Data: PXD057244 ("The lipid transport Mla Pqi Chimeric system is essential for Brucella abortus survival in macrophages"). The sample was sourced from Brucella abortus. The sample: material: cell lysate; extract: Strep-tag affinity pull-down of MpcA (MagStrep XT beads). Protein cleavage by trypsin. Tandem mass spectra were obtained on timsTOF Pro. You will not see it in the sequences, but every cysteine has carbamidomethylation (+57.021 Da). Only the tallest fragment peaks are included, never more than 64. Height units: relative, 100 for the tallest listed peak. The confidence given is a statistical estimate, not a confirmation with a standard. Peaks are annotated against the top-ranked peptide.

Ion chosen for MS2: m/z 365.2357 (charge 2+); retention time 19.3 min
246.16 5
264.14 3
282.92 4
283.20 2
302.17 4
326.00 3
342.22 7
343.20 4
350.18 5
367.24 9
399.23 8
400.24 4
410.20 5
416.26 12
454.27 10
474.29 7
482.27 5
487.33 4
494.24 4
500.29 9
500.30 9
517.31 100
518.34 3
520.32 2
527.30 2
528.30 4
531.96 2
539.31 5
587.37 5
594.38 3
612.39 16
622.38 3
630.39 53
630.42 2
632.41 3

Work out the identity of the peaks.
* 246.16 = y2
* 416.26 = y4
* 517.31 = y5
* 630.39 = y6
* 342.22 = y3-NH3
* 399.23 = y4-NH3
* 500.29 = y5-NH3
* 612.39 = y6-H2O
* 343.20 = int TGLA

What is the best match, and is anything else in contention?
1) VLTGLAR (confident)